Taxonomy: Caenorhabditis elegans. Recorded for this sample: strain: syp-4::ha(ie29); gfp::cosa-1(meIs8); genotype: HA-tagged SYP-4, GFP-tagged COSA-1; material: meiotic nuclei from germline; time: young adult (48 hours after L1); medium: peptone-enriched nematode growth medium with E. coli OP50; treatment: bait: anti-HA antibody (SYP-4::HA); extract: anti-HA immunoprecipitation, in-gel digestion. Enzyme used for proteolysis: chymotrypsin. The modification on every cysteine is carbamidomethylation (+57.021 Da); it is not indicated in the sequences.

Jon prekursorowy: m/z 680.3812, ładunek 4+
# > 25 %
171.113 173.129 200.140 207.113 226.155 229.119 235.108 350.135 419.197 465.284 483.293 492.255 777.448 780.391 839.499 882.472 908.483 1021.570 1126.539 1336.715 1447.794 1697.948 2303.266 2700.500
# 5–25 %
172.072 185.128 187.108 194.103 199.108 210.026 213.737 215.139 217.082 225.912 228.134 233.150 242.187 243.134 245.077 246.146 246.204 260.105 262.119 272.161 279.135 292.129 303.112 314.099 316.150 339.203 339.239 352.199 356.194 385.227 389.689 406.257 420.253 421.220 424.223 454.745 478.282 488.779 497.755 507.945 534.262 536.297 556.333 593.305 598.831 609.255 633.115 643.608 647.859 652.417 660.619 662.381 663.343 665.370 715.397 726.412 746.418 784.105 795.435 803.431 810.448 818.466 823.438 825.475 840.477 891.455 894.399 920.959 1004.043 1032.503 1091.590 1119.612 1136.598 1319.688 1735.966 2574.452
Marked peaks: y2-H2O = 228.134; y2-NH3 = 229.119; y2 = 246.146; internal-TVA = 272.161; internal-SID = 316.150; internal-PKI = 339.239; b4-H2O = 352.199; y3-H2O = 356.194; y7^2 = 454.745; b5-H2O = 465.284; b5 = 483.293; y5 = 665.370; b15-H2O^2 = 726.412; y6 = 780.391; b17-H2O^2 = 840.477; y7-NH3 = 891.455; y7 = 908.483; y18^2 = 1004.043; y8 = 1021.570; y9 = 1136.598; y11-NH3 = 1319.688; y11 = 1336.715; y12-NH3 = 1447.794; b17 = 1697.948; y15 = 1735.966; y23 = 2574.452
Leading candidate: GSPKITKDGVTVAKSIDLKDKYQNL
Posterior probability: 90%
PTMs: none; Chemical formula: C120H204N32O39; Calculated monoisotopic mass: 2717.4963 Da; Intensity explained: 31%; Backbone bonds with an ion: 11 of 24; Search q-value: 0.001; Protein: Chaperonin homolog Hsp-60, mitochondrial (hsp-60, P50140); Protein positions: 60-84